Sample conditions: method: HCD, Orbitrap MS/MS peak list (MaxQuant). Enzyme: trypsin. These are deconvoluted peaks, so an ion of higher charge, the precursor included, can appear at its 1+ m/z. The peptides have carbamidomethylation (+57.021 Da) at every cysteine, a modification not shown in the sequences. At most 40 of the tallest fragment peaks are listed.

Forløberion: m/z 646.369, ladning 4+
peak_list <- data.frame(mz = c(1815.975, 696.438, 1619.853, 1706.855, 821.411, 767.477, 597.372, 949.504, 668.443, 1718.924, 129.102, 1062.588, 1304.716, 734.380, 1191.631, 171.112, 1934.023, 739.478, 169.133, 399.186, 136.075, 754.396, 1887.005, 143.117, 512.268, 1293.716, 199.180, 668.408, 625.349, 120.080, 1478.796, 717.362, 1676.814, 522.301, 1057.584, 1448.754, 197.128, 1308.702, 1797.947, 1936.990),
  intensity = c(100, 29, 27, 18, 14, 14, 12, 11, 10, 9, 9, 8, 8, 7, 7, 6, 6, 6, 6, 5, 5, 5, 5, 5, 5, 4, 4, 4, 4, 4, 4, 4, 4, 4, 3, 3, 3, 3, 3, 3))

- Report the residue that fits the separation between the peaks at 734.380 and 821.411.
  With a residue mass of 87.032, serine (S) matches the gap of 87.031.

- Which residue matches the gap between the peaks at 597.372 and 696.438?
  A difference of 99.066 is observed; it matches valine (V), residue mass 99.068.

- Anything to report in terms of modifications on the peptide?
  The answer is no.

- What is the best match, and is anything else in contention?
  VAAKLNVAPVSDIIEIKSPDTFVR
Assignment confidence: 0.99

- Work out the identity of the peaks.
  {"immonium F": 120.080, "a2": 143.117, "internal-PV-CO": 169.133, "b2": 171.112, "internal-PV": 197.128, "internal-PVSD": 399.186, "internal-PVSDI": 512.268, "y4": 522.301, "b6": 597.372, "internal-PVSDII": 625.349, "a7": 668.443, "b7": 696.438, "y6": 734.380, "a8": 739.478, "b8": 767.477, "y7": 821.411, "y8": 949.504, "y9": 1062.588, "y10": 1191.631, "y11": 1304.716, "y14": 1619.853, "y15": 1718.924, "y16": 1815.975, "y17": 1887.005}

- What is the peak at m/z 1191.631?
  That peak, m/z 1191.631, is y10: the last 10 residues (EIKSPDTFVR), charge 1+.

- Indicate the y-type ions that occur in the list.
  y4, y6, y7, y8, y9, y10, y11, y14, y15, y16 and y17.

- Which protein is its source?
  Electron transfer flavoprotein subunit alpha, mitochondrial (Etfa, Q99LC5, Mus musculus), residues 123 to 146.